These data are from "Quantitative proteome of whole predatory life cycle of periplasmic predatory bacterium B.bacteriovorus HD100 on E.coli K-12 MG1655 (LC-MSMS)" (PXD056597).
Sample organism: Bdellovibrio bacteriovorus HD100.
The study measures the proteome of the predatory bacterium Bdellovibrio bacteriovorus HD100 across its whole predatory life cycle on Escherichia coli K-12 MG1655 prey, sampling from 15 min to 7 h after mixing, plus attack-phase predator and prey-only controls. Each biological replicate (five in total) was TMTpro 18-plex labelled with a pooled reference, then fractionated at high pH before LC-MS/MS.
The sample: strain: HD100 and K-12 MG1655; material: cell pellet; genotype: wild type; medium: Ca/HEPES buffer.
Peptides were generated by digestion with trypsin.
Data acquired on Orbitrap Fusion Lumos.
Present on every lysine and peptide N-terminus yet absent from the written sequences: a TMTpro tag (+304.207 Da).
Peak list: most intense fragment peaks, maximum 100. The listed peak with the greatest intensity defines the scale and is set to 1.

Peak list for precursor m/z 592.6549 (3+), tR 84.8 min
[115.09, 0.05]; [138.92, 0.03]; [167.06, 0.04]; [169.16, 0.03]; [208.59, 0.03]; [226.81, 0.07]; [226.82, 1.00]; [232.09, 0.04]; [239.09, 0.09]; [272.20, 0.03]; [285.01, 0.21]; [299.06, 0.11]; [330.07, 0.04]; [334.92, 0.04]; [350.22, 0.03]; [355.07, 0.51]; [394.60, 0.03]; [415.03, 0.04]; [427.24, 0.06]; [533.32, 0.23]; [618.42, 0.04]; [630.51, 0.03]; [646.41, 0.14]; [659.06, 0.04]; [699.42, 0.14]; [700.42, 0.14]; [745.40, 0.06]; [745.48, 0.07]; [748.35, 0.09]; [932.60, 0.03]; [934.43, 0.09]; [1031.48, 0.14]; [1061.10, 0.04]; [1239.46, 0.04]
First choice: IDIVPWDEDITR
Confidence: highly likely, 90%
Calculated mass: 1774.9426 Da
Precursor error: +0.1 ppm
Bonds covered: 5 of 11
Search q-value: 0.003
Protein match: Transcription termination/antitermination protein NusA (nusA, Q6MMS7)
Protein's organism: Bdellovibrio bacteriovorus
Neutral mass: 1774.943 Da
Peak assignments: 533.32: b2+; 618.42: a3+; 646.41: b3+; 745.48: b4+; 748.35: y6+; 934.43: y7+; 1031.48: y8+